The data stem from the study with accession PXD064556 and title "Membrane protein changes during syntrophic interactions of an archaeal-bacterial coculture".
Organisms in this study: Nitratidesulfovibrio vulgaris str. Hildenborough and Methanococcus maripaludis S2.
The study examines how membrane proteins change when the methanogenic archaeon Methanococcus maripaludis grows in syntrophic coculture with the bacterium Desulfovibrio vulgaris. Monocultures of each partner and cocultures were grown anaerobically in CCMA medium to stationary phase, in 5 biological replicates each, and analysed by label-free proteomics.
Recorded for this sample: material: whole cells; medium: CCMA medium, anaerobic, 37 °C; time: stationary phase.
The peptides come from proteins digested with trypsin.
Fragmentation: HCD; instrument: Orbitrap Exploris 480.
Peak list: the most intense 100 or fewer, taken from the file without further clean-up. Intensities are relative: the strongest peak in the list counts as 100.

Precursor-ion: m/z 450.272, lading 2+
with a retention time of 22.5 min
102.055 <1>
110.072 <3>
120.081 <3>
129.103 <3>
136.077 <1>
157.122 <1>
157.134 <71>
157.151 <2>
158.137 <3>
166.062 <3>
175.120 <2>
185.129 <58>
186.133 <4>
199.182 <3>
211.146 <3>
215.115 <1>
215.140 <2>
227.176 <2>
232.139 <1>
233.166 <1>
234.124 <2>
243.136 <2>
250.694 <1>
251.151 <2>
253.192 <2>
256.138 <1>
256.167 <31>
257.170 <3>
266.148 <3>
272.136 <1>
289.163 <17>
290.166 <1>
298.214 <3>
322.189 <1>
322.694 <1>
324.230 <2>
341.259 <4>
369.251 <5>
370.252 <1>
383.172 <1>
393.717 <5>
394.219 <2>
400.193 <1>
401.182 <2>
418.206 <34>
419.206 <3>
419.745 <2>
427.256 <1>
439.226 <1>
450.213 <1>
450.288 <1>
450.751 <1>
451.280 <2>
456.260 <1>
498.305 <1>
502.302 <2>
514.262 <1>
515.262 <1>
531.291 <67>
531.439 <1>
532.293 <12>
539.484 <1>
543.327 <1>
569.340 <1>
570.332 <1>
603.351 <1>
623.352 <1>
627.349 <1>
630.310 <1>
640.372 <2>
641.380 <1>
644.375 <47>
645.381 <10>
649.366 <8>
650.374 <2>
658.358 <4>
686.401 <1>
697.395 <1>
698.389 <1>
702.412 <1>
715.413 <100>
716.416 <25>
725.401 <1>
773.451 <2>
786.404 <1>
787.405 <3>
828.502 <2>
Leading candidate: ALALIEGRG
Estimated probability: 0.99
Modified residues: none; Share of listed intensity explained: 86%; Bond coverage: 7 of 8; Measured neutral mass: 898.529 Da; Stretches of unproven order: R8-G9
Ion assignments: 232.139 y2 +RG | 289.163 y3 +G | 418.206 y4 +E | 531.291 y5 +I | 266.148 y5 2+ | 644.375 y6 +L | 715.413 y7 +A | 828.502 y8 +L | 185.129 b2 +AL | 256.167 b3 +A | 369.251 b4 +L | 215.115 y2-NH3 | 272.136 y3-NH3 | 400.193 y4-H2O | 401.182 y4-NH3 | 514.262 y5-NH3 | 627.349 y6-NH3 | 697.395 y7-H2O | 698.389 y7-NH3 | 157.134 a2 | 341.259 a4 | 199.182 int(LI-CO) | 215.140 int(IE-CO) | 227.176 int(LI) | 243.136 int(IE) | 298.214 int(LAL) | 427.256 int(ALIE) | 456.260 int(IEGR) | 102.055 immonium E | 158.137 a2 13C | 186.133 b2 13C | 257.170 b3 13C | 290.166 y3 13C | 370.252 b4 13C | 419.206 y4 13C | 515.262 y5-NH3 13C | 532.293 y5 13C | 645.381 y6 13C | 716.416 y7 13C